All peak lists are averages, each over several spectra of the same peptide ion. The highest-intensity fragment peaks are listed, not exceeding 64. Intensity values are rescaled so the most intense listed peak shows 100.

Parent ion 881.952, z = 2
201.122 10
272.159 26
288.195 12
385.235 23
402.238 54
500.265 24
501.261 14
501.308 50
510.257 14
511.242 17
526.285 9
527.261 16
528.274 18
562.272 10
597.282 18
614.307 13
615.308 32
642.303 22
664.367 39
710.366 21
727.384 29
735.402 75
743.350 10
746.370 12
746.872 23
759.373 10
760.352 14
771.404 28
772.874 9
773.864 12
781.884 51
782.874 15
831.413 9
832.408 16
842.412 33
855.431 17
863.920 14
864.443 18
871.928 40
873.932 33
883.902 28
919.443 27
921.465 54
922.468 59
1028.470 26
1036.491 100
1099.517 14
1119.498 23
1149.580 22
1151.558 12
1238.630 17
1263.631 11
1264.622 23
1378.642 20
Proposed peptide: TVALDNLDGEAYVNIR 99%
Elemental formula: C76H123N21O27
Share of listed intensity explained: 63%
Order not shown by the fragments: I15-R16
Labelled peaks: 201.12 -> b2, 272.16 -> b3, 288.20 -> y2, 385.24 -> b4, 402.24 -> y3, 500.27 -> b5, 501.26 -> b5+i, 501.31 -> y4, 597.28 -> b6-NH3, 614.31 -> b6, 664.37 -> y5, 710.37 -> b7-NH3, 727.38 -> b7, 735.40 -> y6, 746.37 -> y13²⁺, 772.87 -> y14-H2O²⁺, 781.88 -> y14²⁺, 831.41 -> y15²⁺, 842.41 -> b8, 864.44 -> y7, 921.47 -> y8, 922.47 -> y8+i, 1028.47 -> b10, 1036.49 -> y9, 1099.52 -> b11, 1149.58 -> y10, 1263.63 -> y11, 1378.64 -> y12

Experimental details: The sample was obtained from Zea mays. Fragmentation technique: CID.